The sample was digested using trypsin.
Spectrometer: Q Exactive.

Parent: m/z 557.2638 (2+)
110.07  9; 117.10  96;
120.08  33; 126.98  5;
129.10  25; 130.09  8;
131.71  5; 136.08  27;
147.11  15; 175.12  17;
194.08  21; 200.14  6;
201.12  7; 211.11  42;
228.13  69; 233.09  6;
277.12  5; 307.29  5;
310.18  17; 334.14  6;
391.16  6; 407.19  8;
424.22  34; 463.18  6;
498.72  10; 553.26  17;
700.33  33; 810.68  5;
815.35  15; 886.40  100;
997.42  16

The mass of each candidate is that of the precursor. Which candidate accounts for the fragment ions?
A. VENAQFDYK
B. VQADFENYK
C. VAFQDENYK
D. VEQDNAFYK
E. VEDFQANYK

Result: B, VQADFENYK.

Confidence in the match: secure
Peaks accounted for: {"147.11": "y1", "310.18": "y2", "424.22": "y3", "553.26": "y4", "700.33": "y5", "815.35": "y6", "886.40": "y7", "228.13": "b2", "129.10": "y1-H2O", "130.09": "y1-NH3", "407.19": "y3-NH3", "997.42": "y8-NH3", "498.72": "y8-H2O²⁺", "211.11": "b2-NH3", "200.14": "a2", "277.12": "FE internal", "334.14": "ADF internal", "391.16": "FEN internal", "463.18": "ADFE internal", "120.08": "immonium F", "136.08": "immonium Y"}